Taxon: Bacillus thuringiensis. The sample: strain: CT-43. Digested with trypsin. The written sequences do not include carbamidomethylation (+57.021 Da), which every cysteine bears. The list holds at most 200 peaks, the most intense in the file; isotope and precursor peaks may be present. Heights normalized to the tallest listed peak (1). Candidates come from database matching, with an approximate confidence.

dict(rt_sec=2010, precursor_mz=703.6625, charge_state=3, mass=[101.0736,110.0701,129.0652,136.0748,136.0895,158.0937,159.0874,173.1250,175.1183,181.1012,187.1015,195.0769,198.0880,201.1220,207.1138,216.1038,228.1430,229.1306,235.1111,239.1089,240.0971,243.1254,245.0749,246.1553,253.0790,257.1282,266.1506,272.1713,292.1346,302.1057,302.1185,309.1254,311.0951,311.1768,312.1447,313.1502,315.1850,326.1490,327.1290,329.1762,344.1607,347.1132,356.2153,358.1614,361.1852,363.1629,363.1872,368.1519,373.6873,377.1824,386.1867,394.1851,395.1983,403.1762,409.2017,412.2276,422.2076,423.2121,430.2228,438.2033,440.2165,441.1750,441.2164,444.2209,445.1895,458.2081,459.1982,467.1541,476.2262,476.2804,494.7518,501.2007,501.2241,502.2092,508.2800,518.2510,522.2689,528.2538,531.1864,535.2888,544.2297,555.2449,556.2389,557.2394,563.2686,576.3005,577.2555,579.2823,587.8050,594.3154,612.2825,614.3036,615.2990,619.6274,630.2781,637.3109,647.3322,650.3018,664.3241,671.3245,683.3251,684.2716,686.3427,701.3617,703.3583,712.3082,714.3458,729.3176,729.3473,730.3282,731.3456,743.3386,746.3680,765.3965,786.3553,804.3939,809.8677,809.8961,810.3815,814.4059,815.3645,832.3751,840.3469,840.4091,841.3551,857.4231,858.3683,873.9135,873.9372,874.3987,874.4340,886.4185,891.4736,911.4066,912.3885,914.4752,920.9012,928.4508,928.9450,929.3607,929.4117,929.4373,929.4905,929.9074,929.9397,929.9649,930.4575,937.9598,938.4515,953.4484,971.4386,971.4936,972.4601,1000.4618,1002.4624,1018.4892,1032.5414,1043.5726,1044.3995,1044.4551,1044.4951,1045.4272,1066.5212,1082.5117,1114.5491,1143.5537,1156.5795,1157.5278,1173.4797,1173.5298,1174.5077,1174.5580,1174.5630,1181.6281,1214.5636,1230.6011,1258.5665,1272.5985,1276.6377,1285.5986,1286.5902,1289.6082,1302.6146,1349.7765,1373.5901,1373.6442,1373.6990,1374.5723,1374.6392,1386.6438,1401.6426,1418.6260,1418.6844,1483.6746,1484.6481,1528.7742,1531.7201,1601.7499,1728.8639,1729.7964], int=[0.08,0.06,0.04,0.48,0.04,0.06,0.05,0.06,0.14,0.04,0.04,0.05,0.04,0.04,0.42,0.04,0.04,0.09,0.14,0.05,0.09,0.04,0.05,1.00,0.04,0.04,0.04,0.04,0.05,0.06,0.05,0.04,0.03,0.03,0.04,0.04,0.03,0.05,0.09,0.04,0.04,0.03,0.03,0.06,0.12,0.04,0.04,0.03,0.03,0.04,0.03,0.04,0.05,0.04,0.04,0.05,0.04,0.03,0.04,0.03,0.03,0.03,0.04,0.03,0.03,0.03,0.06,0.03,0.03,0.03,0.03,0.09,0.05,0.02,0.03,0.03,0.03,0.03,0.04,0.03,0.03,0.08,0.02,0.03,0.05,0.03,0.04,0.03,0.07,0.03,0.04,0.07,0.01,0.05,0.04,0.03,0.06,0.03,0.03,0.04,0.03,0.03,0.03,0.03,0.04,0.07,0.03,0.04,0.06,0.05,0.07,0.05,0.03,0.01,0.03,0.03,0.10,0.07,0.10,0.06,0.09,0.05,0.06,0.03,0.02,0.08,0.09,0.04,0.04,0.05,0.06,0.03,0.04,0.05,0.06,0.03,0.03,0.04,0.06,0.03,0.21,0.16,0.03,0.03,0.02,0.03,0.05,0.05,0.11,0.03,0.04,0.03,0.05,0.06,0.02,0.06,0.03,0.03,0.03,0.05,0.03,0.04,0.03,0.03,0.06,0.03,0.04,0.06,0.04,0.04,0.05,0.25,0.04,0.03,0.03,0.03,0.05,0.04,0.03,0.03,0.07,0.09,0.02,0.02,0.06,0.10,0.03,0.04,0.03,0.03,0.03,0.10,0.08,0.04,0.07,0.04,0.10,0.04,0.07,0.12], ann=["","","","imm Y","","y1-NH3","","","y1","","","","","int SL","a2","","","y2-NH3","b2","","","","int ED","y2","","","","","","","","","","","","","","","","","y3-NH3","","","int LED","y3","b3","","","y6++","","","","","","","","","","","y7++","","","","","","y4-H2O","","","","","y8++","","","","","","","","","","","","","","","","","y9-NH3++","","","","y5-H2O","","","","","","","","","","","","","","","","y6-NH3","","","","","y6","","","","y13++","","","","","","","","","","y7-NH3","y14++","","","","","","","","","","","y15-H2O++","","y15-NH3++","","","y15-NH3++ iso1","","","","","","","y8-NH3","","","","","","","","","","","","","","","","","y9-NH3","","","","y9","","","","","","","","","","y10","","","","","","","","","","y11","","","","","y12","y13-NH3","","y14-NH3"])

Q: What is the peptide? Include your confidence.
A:
* AYQQSLEDWLENRDDAR | 99%

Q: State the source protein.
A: Pesticidal crystal protein Cry1Be (cry1Be, O85805), residues 133 to 149; it is shared, with other genes numbering 6.

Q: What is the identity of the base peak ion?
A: The ion y2 accounts for m/z 246.1553: the last 2 residues (AR), charge 1+.